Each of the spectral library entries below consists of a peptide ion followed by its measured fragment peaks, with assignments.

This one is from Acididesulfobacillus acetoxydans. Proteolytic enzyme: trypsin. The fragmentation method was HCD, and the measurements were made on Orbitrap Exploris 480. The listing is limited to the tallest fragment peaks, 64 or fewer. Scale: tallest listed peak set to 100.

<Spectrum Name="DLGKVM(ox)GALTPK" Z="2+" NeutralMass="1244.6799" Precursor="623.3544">
<mz_values>102.0553 110.0718 129.1029 147.1136 166.0875 175.1220 186.1246 200.1399 201.1247 205.1097 226.1563 229.1206 233.1045 244.1671 281.1983 299.2094 345.2160 360.6946 488.2871 500.2932 508.2881 509.2956 513.3079 535.8080 565.8378 570.3345 571.3370 572.3335 578.3410 582.3433 585.3394 586.3572 591.3524 591.8522 595.3553 599.3580 600.8532 614.3402 614.8414 646.3638 669.3940 681.3314 682.3372 720.3827 733.3929 740.4080 741.4227 768.4647 774.4149 816.4680 818.3982 819.3997 832.4617 870.4642 930.5062 932.4816 946.5094 984.5451 998.5490 1002.5504 1017.5635 1059.5808 1060.5704 1070.6102</mz_values>
<intensity_values>9 12 100 15 10 11 63 9 20 16 8 9 11 56 7 7 9 64 24 10 9 26 10 7 13 8 14 8 9 8 7 6 29 34 8 8 35 15 18 11 13 10 12 80 14 9 12 15 7 8 8 16 21 17 7 8 9 10 15 11 8 11 8 8</intensity_values>
<label>"" "" "y_1-H2O" "y_1" "" "" "" "" "a_2" "" "y_2-H2O" "b_2" "" "y_2" "" "internal-LGK" "y_3" "" "" "y_10-H2O^2" "" "y_10^2" "b_5" "" "y_11^2" "" "" "" "" "" "" "y_6" "precursor-CH4SO^2" "precursor-CH4SO^2 isotope" "" "" "" "precursor-H2O^2" "precursor-NH3^2" "" "y_7-CH4SO" "" "" "" "y_7" "" "" "y_8-CH4SO" "" "" "" "" "y_8" "" "" "" "" "" "" "b_10" "y_10" "" "" ""</label>
</Spectrum>
Match probability: 0.99

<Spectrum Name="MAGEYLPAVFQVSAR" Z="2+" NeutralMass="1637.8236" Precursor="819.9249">
<mz_values>102.0557 103.2884 104.0537 108.2865 108.5329 110.0725 116.2697 120.0818 129.1030 136.0767 157.1341 159.0932 171.1143 175.0915 175.1205 185.1671 197.1307 203.0860 258.1121 260.1089 350.1381 389.1521 421.1764 466.2090 487.7765 524.2179 534.2612 552.2145 579.7697 665.2990 707.3897 766.4204 782.4041 802.3991 806.4777 810.9155 814.4490 928.5262 936.4969 974.5475 1087.6340 1250.6951</mz_values>
<intensity_values>4 2 4 4 2 3 2 6 15 7 3 4 2 4 5 3 2 5 6 6 5 6 5 2 4 5 7 4 3 5 6 3 4 3 4 3 3 3 3 100 13 12</intensity_values>
<label>"E immonium" "" "M immonium" "" "" "" "" "F immonium" "" "Y immonium" "" "" "internal-AV" "a_2" "y_1" "" "" "b_2" "internal-AGE" "b_3" "internal-GEY" "b_4" "internal-AGEY" "" "y_9^2" "a_5" "" "b_5" "" "b_6" "y_6" "" "" "" "" "precursor-H2O^2" "" "" "" "y_9" "y_10" "y_11"</label>
</Spectrum>
Match probability: 0.99

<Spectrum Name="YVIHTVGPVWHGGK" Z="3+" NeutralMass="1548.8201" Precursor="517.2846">
<mz_values>101.0713 104.0533 110.0719 120.0813 129.1029 136.0765 145.0976 147.1134 155.1178 159.0924 166.0623 173.0928 173.1292 175.1200 201.1245 217.1349 235.1456 251.1511 256.1670 261.1563 263.1409 274.1893 276.1730 313.1890 324.1466 352.1961 375.2405 390.7123 398.2150 403.2324 417.2275 419.2237 436.2487 438.7460 444.2707 467.2546 504.2831 508.2893 508.7807 509.2756 578.8062 584.2963 587.8163 588.3093 603.3519 614.3367 632.3405 635.3407 644.3520 660.3710 683.3621 694.3736 703.3749 704.3904 746.3742 759.4398 770.4201 780.4090 831.4405 837.4399 862.4548 863.4448 936.4960 1037.5618</mz_values>
<intensity_values>9 13 20 17 92 39 8 9 4 9 4 4 5 11 5 7 24 11 9 10 12 10 25 5 5 8 12 6 14 5 5 10 7 6 16 8 10 10 11 5 10 20 9 6 6 8 7 5 6 62 7 12 7 6 5 100 15 6 13 16 13 5 8 10</intensity_values>
<label>"" "" "H immonium" "" "y_1-H2O" "Y immonium" "" "y_1" "" "W immonium" "" "" "" "" "" "" "a_2" "" "" "y_3" "b_2" "" "" "" "" "internal-IHT" "" "y_7^2" "y_4" "" "" "y_8^2" "" "" "" "" "" "" "" "" "y_11-H2O^2" "y_5" "y_11^2" "" "" "b_5" "" "y_12-H2O^2" "y_12^2" "" "y_6" "" "" "" "" "" "b_7" "y_7" "" "y_8" "" "" "y_9" "y_10"</label>
</Spectrum>
Match probability: 0.99

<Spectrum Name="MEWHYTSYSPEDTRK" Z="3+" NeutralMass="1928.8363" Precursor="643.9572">
<mz_values>102.0550 104.0531 110.0718 120.0818 129.1030 136.0765 147.1135 175.1194 196.1450 197.1287 200.1408 214.1564 224.1398 228.1348 242.1522 260.1979 276.1368 365.2133 372.1925 373.1979 376.1959 389.2195 404.2640 408.7545 416.7122 422.2335 422.7463 470.2285 505.2386 519.2844 584.2300 606.2861 617.2886 622.3602 626.3044 634.8030 648.3335 692.0078 717.3127 729.4170 730.4107 731.4078 735.3288 745.3893 766.3821 777.3949 784.4349 826.4031 832.4114 835.4586 835.9478 843.4572 844.4892 851.4404 898.3971 899.3850 917.3508 972.5114 973.5024 1045.4659 1079.5314 1080.4485 1086.6094 1158.5334</mz_values>
<intensity_values>10 11 14 40 52 72 21 12 12 19 44 41 21 14 23 40 10 12 11 62 10 21 22 26 13 11 10 10 11 16 13 59 10 17 10 85 24 12 13 34 14 16 59 83 16 11 10 10 21 25 23 20 30 40 65 24 10 26 12 100 14 11 10 15</intensity_values>
<label>"E immonium" "M immonium" "H immonium" "" "y_1-H2O" "Y immonium" "y_1" "" "" "" "" "" "" "" "" "" "" "" "" "y_6^2" "" "" "y_3" "" "y_7^2" "" "" "" "" "y_4" "b_4" "" "" "" "" "" "y_5" "" "" "" "" "" "" "y_6" "" "" "" "" "y_7" "" "" "" "" "" "" "" "b_7-H2O" "" "" "" "" "" "" ""</label>
</Spectrum>
Match probability: 0.99